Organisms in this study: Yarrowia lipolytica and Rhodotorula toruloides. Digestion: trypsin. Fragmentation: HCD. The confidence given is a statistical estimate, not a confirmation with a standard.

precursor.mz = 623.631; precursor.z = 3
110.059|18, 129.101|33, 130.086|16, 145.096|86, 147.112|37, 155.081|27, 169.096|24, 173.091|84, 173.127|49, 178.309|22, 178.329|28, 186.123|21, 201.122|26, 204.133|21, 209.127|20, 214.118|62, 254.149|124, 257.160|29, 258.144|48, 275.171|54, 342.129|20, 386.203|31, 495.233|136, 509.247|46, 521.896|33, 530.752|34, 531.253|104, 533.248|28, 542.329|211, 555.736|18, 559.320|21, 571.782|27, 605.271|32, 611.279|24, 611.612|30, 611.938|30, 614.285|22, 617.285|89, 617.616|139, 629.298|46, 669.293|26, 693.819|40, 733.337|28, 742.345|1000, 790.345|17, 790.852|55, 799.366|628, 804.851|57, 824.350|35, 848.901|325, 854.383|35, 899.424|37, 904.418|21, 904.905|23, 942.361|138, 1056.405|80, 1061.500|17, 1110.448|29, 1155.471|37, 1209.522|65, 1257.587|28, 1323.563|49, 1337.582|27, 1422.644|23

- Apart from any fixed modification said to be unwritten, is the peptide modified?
  Yes. To be listed: N-ethylmaleimide on C9.

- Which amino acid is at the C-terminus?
  The residue is lysine (K).

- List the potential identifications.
  ATVNPEDTC[+125.0477]RDPAVQK
Conf.: 99%

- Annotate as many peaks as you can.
  y12^2+ at 742.345, y13^2+ at 799.366, y14^2+ at 848.901, y5 at 542.329, b3-H2O at 254.149, a2 at 145.096, b2 at 173.091, int(VN) at 214.118, y13-NH3^2+ at 790.852, y2 at 275.171, int(TV-CO) at 173.127, y2-NH3 at 258.144, y10^2+ at 629.298, y11^2+ at 693.819, y15^2+ at 899.424, y1 at 147.112, y1-H2O at 129.101, b4 at 386.203, y2-H2O at 257.160, y13^3+ at 533.248, y10 at 1257.587, y12-H2O^2+ at 733.337, b2-H2O at 155.081, y9^2+ at 571.782, int(TV) at 201.122, int(PA) at 169.096, int(VN-CO) at 186.123, int(PED) at 342.129, y1-NH3 at 130.086